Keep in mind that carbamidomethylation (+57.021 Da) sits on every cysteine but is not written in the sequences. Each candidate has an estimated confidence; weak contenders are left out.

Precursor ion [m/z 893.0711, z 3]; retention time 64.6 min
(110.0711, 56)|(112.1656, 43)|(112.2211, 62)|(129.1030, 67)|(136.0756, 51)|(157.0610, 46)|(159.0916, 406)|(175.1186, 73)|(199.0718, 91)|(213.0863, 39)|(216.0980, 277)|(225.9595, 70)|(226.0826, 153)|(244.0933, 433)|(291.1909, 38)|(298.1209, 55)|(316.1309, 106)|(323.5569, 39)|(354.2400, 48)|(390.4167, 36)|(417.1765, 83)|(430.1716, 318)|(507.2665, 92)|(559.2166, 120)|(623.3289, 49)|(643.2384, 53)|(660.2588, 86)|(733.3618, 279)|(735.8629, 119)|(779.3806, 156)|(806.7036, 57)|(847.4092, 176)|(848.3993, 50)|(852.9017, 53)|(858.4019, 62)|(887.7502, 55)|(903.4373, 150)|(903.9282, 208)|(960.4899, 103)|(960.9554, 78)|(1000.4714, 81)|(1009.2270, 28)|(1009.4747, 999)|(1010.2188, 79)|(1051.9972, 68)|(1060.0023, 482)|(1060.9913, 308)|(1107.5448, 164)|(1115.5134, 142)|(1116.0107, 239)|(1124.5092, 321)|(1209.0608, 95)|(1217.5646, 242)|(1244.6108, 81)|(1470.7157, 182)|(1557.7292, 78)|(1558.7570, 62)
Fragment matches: {"y1": 175.1186, "y4": 507.2665, "y6": 733.3618, "y7": 847.4092, "y8": 960.4899, "y9": 1107.5448, "y10": 1244.6108, "y12": 1470.7157, "y12++": 735.8629, "y13": 1557.7292, "y13++": 779.3806, "y14++": 852.9017, "y15++": 903.4373, "y16++": 960.9554, "y17++": 1009.4747, "y18++": 1060.0023, "y19++": 1124.5092, "y20++": 1217.5646, "b2": 244.0933, "b3": 430.1716, "b4": 559.2166, "b5": 660.2588, "y17-H2O++": 1000.4714, "y19-H2O++": 1115.5134, "y19-NH3++": 1116.0107, "y20-NH3++": 1209.0608, "b2-H2O": 226.0826, "b5-NH3": 643.2384, "a2": 216.0980, "int PD": 213.0863, "int EW-H2O": 298.1209, "int EW": 316.1309, "int WET": 417.1765, "imm(H)": 110.0711, "imm(W)": 159.0916}
Proposed peptide: NEWETPDTFSPEHFLNPEGQFR, probability 0.99
Modified residues: none
Precursor mass error: +1.3 ppm
Explained intensity: 80%
Precursor neutral mass: 2676.191 Da

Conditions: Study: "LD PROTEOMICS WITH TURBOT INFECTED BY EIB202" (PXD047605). Species of origin: Scophthalmus maximus. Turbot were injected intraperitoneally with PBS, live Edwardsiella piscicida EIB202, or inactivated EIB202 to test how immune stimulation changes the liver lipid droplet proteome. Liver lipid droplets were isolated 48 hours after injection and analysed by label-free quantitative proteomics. Experimental condition: material: liver lipid droplets; time: 48 hours post-injection; treatment: PBS injection (control). Proteins were proteolysed with trypsin. MS2 spectra: HCD, acquired on Q Exactive HF.